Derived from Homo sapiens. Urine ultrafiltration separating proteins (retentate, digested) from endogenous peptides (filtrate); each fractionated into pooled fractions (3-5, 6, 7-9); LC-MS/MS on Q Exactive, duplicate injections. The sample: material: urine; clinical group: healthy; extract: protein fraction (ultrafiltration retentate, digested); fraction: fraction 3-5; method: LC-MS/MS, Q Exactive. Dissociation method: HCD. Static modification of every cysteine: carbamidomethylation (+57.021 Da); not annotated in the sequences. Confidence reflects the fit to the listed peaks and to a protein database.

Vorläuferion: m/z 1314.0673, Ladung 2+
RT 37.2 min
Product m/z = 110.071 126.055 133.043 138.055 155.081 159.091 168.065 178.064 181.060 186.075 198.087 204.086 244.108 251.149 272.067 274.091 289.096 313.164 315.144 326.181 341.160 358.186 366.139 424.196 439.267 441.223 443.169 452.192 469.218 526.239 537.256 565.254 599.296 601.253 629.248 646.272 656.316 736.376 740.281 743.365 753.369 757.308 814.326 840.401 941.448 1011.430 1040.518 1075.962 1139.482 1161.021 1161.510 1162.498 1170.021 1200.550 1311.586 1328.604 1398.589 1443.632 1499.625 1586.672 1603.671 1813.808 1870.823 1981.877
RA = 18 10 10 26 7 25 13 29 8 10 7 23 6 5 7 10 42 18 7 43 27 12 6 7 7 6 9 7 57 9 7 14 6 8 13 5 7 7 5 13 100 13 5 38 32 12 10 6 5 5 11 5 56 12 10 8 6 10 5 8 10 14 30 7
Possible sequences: {"CQPGWQGPLCDQCVTSPGCLHGL": 0.99}
Chemical formula: C109H167N33O35S4 | Calculated mass: 2626.1185 Da | Matched intensity: 72% | Backbone bonds with an ion: 17 of 22 | Organism: Homo sapiens | Residues the ladder does not order: C1-Q2, P3-G4, P8-L9, H21-L23
Assignments:
110.07	Imm-H
133.04	a1
155.08	int. PG
159.09	Imm-W
244.11	int. GW
251.15	int. LH
272.07	b2-NH3
289.10	b2
315.14	int. WQ
326.18	y3
341.16	int. PGW
439.27	y4
443.17	b4
469.22	int. QPGW
526.24	int. PGWQG
565.25	int. PGCLH
599.30	y5
601.25	a5
629.25	b5
656.32	y6
740.28	b6-NH3
753.37	y7
757.31	b6
814.33	b7
840.40	y8
941.45	y9
1040.52	y10
1161.02	y21-H2O++
1161.51	y21-NH3++
1170.02	y21++
1200.55	y11
1311.59	y12-NH3
1328.60	y12
1443.63	y13
1603.67	y14
1813.81	y16
1870.82	y17